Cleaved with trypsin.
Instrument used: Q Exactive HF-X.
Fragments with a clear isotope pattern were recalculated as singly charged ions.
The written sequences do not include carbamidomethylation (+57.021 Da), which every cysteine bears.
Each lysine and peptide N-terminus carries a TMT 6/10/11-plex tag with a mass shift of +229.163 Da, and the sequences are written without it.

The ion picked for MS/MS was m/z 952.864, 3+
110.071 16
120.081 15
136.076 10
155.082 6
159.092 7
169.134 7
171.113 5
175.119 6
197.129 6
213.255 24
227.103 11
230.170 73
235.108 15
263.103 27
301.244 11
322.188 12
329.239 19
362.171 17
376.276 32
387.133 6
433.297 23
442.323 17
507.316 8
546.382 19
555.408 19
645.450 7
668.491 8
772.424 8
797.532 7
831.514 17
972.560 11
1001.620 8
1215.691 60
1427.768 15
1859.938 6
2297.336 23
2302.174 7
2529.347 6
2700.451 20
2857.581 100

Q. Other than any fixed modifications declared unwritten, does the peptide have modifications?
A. No, there is none to report.

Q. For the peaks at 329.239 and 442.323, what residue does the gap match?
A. The spacing comes out at 113.084. That corresponds to leucine or isoleucine (L/I), residue mass 113.084.

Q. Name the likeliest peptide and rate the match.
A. VLLIESLATMEPDSRPELQEK
Match confidence: secure

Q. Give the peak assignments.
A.
230.170 whole tag
301.244 a1
329.239 b1
376.276 y1
442.323 b2
555.408 b3
668.491 b4
797.532 b5
972.560 y6
1215.691 y8
1427.768 y10
1859.938 y14
2302.174 y18